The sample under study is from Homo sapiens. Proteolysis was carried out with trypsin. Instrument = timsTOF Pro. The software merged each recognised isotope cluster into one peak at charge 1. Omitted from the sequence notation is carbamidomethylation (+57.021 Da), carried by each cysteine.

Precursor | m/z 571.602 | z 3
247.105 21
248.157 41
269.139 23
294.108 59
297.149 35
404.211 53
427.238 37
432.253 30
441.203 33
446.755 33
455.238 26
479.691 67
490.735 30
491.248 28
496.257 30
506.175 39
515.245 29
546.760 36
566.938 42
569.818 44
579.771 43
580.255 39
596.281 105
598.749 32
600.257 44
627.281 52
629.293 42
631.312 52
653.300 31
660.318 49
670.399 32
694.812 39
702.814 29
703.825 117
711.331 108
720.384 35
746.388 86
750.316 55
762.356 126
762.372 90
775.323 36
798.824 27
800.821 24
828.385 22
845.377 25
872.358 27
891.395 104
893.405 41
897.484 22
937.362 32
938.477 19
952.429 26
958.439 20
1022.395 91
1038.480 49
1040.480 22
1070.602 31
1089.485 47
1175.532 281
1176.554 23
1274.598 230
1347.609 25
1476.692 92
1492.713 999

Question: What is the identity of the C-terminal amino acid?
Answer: Lysine (K)

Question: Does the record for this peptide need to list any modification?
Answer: Negative.

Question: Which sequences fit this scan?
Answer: GYAFVHFETQEAADK
Conf.: 99%
Next best: none

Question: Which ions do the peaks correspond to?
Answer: 1492.713: y13; 1175.532: y10; 1274.598: y11; 762.356: y7; 711.331: y12^2; 891.395: y8; 404.211: y4; 1038.480: y9; 629.293: y11-NH3^2; 775.323: b14-NH3^2; 702.814: y12-NH3^2; 515.245: y5-H2O; 455.238: internal-AFVH; 828.385: y14^2

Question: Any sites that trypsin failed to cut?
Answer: Count: 0.

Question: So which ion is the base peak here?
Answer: m/z 1492.713 = y13; the last 13 residues (AFVHFETQEAADK), charge 1+.